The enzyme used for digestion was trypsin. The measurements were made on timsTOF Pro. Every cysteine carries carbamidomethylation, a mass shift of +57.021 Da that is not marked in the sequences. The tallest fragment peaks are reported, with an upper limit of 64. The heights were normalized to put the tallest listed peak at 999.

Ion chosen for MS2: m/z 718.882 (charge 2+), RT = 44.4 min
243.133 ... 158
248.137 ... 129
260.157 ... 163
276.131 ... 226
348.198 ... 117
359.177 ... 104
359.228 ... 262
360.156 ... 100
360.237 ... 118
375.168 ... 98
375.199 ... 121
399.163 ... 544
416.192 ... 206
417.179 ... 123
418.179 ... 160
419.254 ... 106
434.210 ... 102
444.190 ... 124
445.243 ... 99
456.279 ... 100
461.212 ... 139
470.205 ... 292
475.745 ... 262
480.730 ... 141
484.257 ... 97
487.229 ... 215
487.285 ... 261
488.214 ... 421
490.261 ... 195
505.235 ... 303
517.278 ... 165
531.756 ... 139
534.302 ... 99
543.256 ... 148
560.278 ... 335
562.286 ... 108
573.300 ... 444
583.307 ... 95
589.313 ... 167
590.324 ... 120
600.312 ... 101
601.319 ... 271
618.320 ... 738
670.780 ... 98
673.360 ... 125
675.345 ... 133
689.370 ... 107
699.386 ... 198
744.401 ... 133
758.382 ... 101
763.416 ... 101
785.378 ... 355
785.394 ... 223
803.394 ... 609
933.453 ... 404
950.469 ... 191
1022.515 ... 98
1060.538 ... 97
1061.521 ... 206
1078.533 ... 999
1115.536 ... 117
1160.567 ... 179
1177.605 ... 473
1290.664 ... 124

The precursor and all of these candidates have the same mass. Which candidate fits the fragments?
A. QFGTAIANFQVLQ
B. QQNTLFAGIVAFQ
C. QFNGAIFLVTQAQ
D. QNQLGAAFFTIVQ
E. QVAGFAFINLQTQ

It is A, QFGTAIANFQVLQ. b and y ions matched to peaks: 13 for A, 2 for B, 2 for C, 4 for D and 1 for E.

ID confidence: 99%
Fragment annotation: 260.157 [y2] | 359.228 [y3] | 487.285 [y4] | 276.131 [b2] | 434.210 [b4] | 505.235 [b5] | 618.320 [b6] | 689.370 [b7] | 803.394 [b8] | 950.469 [b9] | 1078.533 [b10] | 1177.605 [b11] | 1290.664 [b12] | 243.133 [y2-NH3] | 416.192 [b4-H2O] | 417.179 [b4-NH3] | 487.229 [b5-H2O] | 488.214 [b5-NH3] | 600.312 [b6-H2O] | 785.394 [b8-H2O] | 933.453 [b9-NH3] | 1060.538 [b10-H2O] | 1061.521 [b10-NH3] | 1160.567 [b11-NH3] | 248.137 [a2] | 590.324 [a6] | 375.199 [FQV internal] | 461.212 [ANFQ internal]